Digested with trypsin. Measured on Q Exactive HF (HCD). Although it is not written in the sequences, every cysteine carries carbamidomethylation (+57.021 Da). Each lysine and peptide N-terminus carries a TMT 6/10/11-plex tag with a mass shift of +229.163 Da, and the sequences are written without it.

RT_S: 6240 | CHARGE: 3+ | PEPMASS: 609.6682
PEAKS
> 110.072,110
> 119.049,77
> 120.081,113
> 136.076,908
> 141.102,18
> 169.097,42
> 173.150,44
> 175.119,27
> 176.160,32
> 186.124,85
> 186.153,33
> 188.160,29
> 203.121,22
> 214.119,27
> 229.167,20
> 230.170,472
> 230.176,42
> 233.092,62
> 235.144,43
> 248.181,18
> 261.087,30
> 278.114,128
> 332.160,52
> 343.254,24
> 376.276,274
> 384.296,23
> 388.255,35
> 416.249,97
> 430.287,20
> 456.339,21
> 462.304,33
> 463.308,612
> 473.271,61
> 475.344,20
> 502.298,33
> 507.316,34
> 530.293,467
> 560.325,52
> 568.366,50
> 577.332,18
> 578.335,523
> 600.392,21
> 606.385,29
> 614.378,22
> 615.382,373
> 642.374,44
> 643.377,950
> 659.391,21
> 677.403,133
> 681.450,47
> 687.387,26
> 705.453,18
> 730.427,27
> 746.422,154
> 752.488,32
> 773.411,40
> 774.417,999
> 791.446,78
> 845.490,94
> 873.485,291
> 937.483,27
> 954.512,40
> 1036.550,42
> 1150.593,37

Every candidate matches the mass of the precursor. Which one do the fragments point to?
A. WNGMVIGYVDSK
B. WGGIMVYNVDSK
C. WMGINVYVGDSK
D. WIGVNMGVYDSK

B, i.e. WGGIMVYNVDSK. Matched fragment ions of the b and y series: 7 for A, 14 for B, 4 for C and 4 for D.

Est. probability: 99%
Matched peaks:
136.076,Y immonium
186.124,internal NV-CO
214.119,internal NV
230.170,tag ion
278.114,internal YN
376.276,y1
388.255,a1
416.249,b1
463.308,y2
473.271,b2
502.298,a3
530.293,b3
560.325,y3-H2O
578.335,y3
615.382,a4
643.377,b4
659.391,y4-H2O
677.403,y4
746.422,a5
774.417,b5
791.446,y5
845.490,a6
873.485,b6
937.483,y6-NH3
954.512,y6
1036.550,b7
1150.593,b8